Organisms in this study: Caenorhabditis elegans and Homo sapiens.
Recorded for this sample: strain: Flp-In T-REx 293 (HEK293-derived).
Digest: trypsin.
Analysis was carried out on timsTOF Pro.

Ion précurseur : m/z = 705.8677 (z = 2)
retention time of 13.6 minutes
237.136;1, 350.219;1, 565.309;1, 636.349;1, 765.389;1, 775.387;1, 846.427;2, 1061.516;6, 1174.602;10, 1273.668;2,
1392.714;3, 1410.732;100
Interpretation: HVISQAETELQR (confidence 0.99)
Mods: none
Calculated mass: 1409.7263 Da
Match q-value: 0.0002
Source protein: CBY1-interacting BAR domain-containing protein 1 (CIBAR1, A1XBS5)
Residues: 142-153
Precursor neutral mass: 1409.721 Da
Peaks accounted for:
b2	237.136
b3	350.219
b5	565.309
b6	636.349
b7	765.389
y6	775.387
y7	846.427
y9	1061.516
y10	1174.602
y11	1273.668
prec	1410.732